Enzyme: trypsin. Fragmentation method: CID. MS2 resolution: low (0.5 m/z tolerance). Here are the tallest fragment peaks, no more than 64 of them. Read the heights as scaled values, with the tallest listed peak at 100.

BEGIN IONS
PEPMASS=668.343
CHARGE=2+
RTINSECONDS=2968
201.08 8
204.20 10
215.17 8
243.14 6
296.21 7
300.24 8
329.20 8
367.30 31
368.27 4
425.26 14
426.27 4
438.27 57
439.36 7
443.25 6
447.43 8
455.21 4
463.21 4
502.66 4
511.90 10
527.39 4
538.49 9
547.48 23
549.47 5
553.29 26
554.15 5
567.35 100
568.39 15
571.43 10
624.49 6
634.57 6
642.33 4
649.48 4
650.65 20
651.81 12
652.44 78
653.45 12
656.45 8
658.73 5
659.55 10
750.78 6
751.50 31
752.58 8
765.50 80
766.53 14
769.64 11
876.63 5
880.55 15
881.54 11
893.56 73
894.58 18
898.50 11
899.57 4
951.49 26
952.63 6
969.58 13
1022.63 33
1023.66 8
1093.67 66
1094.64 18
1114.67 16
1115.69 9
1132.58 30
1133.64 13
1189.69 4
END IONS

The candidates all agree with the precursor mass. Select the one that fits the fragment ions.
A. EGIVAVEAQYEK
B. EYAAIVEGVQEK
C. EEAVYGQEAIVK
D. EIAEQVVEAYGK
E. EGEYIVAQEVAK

(D)
Ion types: b and y; matched: 5 for A, 1 for B, 2 for C, 19 for D and 1 for E.

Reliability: 0.99
Ion assignments:
567.35,y5
765.50,y7
652.44,b6-H2O
893.56,y8
1093.67,y10
438.27,y4
1022.63,y9
751.50,b7-H2O
367.30,y3
1132.58,b10
553.29,b5-H2O
951.49,b9-H2O
547.48,y10²⁺
894.58,y8 isotope
1094.64,y10 isotope
1114.67,b10-H2O
568.39,y5 isotope
880.55,b8-H2O
425.26,b4-H2O
766.53,y7 isotope
1133.64,b10 isotope
969.58,b9
653.45,b6-H2O isotope
898.50,b8
769.64,b7
659.55,prec-H2O²⁺
511.90,y9²⁺
204.20,y2
571.43,b5
538.49,y10-H2O²⁺
1115.69,b10-H2O isotope
752.58,b7-H2O isotope
447.43,y8²⁺
1023.66,y9 isotope
215.17,a2
296.21,b3-H2O
439.36,y4 isotope
243.14,b2
443.25,b4
554.15,b5-H2O isotope
549.47,y5-H2O
876.63,y8-NH3
899.57,b8 isotope
642.33,a6
368.27,y3 isotope
649.48,y6-NH3